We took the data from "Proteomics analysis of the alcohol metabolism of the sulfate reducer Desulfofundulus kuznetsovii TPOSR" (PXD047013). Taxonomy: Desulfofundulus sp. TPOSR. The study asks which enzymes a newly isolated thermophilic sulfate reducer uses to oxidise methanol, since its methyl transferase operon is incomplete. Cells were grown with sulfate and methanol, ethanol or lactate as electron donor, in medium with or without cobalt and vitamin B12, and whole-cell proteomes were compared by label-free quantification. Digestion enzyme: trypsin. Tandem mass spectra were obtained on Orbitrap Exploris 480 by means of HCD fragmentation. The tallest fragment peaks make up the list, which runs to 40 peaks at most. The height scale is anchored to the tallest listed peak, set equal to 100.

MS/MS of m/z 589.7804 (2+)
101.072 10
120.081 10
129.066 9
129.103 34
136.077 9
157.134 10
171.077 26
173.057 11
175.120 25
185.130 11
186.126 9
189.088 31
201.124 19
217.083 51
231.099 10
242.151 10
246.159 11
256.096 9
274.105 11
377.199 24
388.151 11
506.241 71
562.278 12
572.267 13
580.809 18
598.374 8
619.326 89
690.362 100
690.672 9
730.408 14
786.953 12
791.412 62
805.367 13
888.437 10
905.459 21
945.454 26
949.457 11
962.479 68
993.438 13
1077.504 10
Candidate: TDGNTAIEMAR (high, 99%)
Modifications: none; Precursor error: +5.5 ppm; Share of listed intensity explained: 71%; Cleavages seen: 10 of 10; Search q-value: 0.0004; Protein: Stage 0 sporulation protein A homolog (SAMN02745219_00660, A0A1M6CG43); Location: 32-42; Cleavage: one end was not made by the enzyme; Residues whose order the peaks leave open: none
Peaks accounted for: {"157.134": "internal AI-CO", "173.057": "internal DG", "175.120": "y1", "185.130": "internal AI", "189.088": "a2", "217.083": "b2", "246.159": "y2", "256.096": "b3-H2O", "274.105": "b3", "377.199": "y3", "388.151": "b4", "506.241": "y4", "619.326": "y5", "690.362": "y6", "791.412": "y7", "888.437": "y8-NH3", "905.459": "y8", "945.454": "y9-NH3", "962.479": "y9", "1077.504": "y10"}